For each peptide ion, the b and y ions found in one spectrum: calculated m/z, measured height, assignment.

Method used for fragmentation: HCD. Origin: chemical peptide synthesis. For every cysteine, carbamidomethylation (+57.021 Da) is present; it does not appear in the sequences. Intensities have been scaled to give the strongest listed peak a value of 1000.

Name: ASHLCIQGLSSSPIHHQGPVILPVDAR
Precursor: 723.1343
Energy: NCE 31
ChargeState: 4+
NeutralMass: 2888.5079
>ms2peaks
175.12 ... 60 = y1,
246.16 ... 529 = y2,
279.16 ... 174 = y5++,
296.14 ... 174 = b3,
409.22 ... 63 = b4,
434.21 ... 72 = b8++,
557.30 ... 1000 = y5,
569.25 ... 252 = b5,
637.65 ... 69 = b18+++,
651.37 ... 77 = y12++,
670.39 ... 219 = y6,
682.33 ... 197 = b6,
694.05 ... 65 = y20+++,
703.02 ... 262 = b20+++,
719.90 ... 93 = y13++,
783.47 ... 156 = y7,
810.39 ... 71 = b7,
824.97 ... 223 = y15++,
867.41 ... 491 = b8,
912.00 ... 206 = y17++,
955.52 ... 751 = y18++,
1036.61 ... 90 = y10,
1040.57 ... 299 = y20++,
1054.03 ... 62 = b20++,
1110.57 ... 72 = b21++,
1301.73 ... 77 = y12

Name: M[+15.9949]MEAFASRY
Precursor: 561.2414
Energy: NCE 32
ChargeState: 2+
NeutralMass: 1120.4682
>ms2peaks
182.08 ... 53 = y1,
279.08 ... 466 = b2,
322.16 ... 21 = y5++,
338.18 ... 42 = y2,
408.13 ... 420 = b3,
425.21 ... 193 = y3,
470.70 ... 11 = b8++,
479.16 ... 69 = b4,
487.72 ... 4 = y8++,
496.25 ... 529 = y4,
643.32 ... 611 = y5,
714.36 ... 1000 = y6,
843.40 ... 928 = y7,
974.44 ... 209 = y8

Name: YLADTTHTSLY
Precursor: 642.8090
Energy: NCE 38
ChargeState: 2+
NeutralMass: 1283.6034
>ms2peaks
182.08 ... 1000 = y1,
277.15 ... 863 = b2,
295.17 ... 396 = y2,
348.19 ... 48 = b3,
620.30 ... 336 = y5,
721.35 ... 68 = y6,
822.40 ... 92 = y7,
937.43 ... 160 = y8,
990.45 ... 608 = b9,
1008.46 ... 298 = y9,
1103.54 ... 73 = b10

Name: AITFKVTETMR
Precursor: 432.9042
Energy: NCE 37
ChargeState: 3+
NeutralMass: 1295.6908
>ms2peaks
175.12 ... 544 = y1,
185.13 ... 221 = b2,
306.16 ... 68 = y2,
407.21 ... 239 = y3,
432.73 ... 114 = y7++,
506.27 ... 24 = y8++,
536.25 ... 193 = y4,
637.30 ... 977 = y5,
736.37 ... 1000 = y6,
864.46 ... 457 = y7

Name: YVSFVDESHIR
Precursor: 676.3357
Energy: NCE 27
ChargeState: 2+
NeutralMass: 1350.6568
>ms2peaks
175.12 ... 65 = y1,
263.14 ... 383 = b2,
288.20 ... 46 = y2,
350.17 ... 146 = b3,
378.69 ... 10 = y6++,
425.26 ... 40 = y3,
428.22 ... 68 = y7++,
497.24 ... 58 = b4,
501.75 ... 76 = y8++,
512.29 ... 100 = y4,
545.27 ... 538 = y9++,
594.80 ... 100 = y10++,
596.31 ... 23 = b5,
641.34 ... 148 = y5,
711.33 ... 10 = b6,
756.36 ... 460 = y6,
840.38 ... 5 = b7,
855.43 ... 381 = y7,
927.41 ... 4 = b8,
1002.50 ... 199 = y8,
1064.47 ... 11 = b9,
1089.53 ... 1000 = y9,
1177.55 ... 16 = b10,
1188.60 ... 31 = y10